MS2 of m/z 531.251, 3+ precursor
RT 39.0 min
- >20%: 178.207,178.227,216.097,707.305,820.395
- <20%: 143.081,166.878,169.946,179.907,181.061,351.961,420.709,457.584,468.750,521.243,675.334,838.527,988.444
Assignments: 521.243 y4 | 707.305 y6 | 820.395 y7 | 216.097 b2 | 988.444 y9-NH3
Putative peptide: SQEK[GG]ANLGENMEK
Posterior probability: 0.90
Runners-up: -
Calculated mass: 1590.7308 Da
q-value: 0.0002
From protein: Cytoskeleton-associated protein 2 (CKAP2, Q8WWK9)
Species: Homo sapiens
Precursor neutral mass: 1590.731 Da

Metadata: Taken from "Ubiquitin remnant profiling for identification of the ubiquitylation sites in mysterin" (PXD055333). The analysed material came from Homo sapiens. Conditions of this sample: strain: HEK293T; material: cells; genotype: mysterin ATPase mutant (K2426A/K2775A) overexpression; extract: K-ε-GG ubiquitin remnant peptide enrichment. Proteolytic enzyme: trypsin. Run on Orbitrap Fusion Lumos, fragmented with HCD.